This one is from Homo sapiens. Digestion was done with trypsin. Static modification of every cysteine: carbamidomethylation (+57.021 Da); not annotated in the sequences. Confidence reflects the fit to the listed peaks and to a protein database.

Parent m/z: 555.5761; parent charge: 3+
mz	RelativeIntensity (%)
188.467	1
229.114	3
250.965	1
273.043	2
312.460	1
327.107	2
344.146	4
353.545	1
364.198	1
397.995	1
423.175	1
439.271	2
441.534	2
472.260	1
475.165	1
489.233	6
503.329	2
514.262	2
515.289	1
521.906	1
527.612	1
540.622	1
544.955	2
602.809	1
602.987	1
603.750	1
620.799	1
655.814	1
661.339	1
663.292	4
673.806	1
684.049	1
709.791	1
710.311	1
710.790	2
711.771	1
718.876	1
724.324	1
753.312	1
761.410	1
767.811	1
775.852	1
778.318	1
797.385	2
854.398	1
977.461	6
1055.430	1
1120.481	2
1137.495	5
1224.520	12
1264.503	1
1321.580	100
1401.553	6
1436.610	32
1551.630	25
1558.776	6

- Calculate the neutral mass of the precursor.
  Neutral mass: 1663.706 Da; formula: (m/z − 1.00728) × 3.

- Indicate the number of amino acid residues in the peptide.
  13 residues long.

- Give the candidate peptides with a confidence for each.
  LDDPSCPRPECYR
Probability: 99%
Other candidates: nothing close

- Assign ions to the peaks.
  - 229.11: b2
- 344.15: b3
- 489.23: y7^2+
- 603.75: y9-H2O^2+
- 709.79: y11-H2O^2+
- 767.81: y12-NH3^2+
- 977.46: y7
- 1120.48: y8-NH3
- 1137.50: y8
- 1224.52: y9
- 1321.58: y10
- 1436.61: y11
- 1551.63: y12

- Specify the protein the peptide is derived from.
  Eukaryotic translation initiation factor 2 subunit 3B (EIF2S3B, Q2VIR3), residues 91 to 103 (shared; other genes: 1).

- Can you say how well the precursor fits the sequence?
  Compared with the calculated m/z (555.5767), the error amounts to -1.1 ppm.

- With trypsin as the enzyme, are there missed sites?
  Count: 0.